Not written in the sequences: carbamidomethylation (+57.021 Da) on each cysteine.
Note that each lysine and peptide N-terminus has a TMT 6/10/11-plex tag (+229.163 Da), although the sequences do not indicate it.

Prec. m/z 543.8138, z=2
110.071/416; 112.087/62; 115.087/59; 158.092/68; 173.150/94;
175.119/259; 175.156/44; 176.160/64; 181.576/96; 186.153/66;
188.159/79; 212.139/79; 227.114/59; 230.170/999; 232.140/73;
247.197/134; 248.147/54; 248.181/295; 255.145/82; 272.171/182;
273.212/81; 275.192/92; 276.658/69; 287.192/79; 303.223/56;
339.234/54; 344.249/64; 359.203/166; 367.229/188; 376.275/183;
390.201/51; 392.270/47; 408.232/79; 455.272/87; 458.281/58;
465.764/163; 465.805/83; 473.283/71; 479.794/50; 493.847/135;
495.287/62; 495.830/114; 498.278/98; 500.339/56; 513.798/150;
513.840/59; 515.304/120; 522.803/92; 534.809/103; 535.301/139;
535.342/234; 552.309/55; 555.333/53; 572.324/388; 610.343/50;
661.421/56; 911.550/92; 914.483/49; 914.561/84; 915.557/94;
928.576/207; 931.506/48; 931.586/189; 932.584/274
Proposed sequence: GLGDSRPR (prob. 0.90)
PTMs: only the fixed ones
Elemental formula: C42[13C]4H80N15[15N]O14
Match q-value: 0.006
Protein: Disks large-associated protein 4 (Dlgap4, B1AZP2)
Residues: 3-10
Order not fixed by the main ion series: L2-D4, S5-R6
Peak annotations: 175.119 [y1] | 272.171 [y2] | 515.304 [y4] | 287.192 [b1] | 572.324 [b4] | 408.232 [b6²⁺] | 158.092 [y1-NH3] | 255.145 [y2-NH3] | 498.278 [y4-NH3] | 534.809 [parent-H2O²⁺] | 535.301 [parent-NH3²⁺] | 112.087 [immonium R-NH3] | 230.170 [tag ion]

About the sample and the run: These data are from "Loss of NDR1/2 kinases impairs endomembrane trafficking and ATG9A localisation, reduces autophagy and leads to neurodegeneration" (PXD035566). The sample derives from Mus musculus. Conditions of this sample: strain: C57BL/6J background; material: hippocampus; time: postnatal day 20; extract: total proteome (phospho-enrichment flow-through), high-pH reversed-phase fraction; tmt mix: 5 control and 5 Ndr1/2 double knockout hippocampi; fraction: high-pH fraction 4. The proteins underwent trypsin digestion. The instrument was Orbitrap Eclipse, and the fragmentation method was HCD.